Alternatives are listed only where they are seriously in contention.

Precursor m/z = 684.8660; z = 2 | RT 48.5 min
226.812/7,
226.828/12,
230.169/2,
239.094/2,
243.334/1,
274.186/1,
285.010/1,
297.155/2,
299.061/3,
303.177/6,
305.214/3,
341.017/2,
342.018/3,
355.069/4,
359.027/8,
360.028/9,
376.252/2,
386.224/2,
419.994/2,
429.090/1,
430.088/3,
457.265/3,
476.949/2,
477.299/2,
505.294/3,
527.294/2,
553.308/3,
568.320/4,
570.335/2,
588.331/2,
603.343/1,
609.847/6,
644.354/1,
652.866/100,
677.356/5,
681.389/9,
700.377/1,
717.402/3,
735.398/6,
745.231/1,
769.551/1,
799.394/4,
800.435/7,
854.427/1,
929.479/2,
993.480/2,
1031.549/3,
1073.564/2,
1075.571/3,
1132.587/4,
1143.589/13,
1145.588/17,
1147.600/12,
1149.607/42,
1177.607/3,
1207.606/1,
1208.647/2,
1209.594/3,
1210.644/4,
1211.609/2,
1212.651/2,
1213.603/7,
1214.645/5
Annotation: 274.186: y2 +VR; 570.335: y5 +PAQ; 717.402: y6 +F; 993.480: y8 +EM(ox); 376.252: b1 +(tmtpro)-A; 505.294: b2 +E; 799.394: b4 +M(ox)F; 553.308: y5-NH3; 700.377: y6-NH3; 800.435: y7-CH4SO; 929.479: y8-CH4SO; 588.331: b3-CH4SO; 735.398: b4-CH4SO; 1031.549: b7-CH4SO; 477.299: a2; 652.866: precursor-CH4SO++; 305.214: tag ion
Interpretation: (tmtpro)-AEM(ox)FPAQVR, probable, 90%
PTMs: a TMTpro tag on the N-terminus and oxidation on M3
Chemical formula: C54[13C]7H98N14[15N]2O17S
Calculated mass: 1367.7192 Da
Matched intensity: 39%

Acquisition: enzyme=trypsin. The mass spectrometer used for acquisition was Orbitrap Fusion Lumos.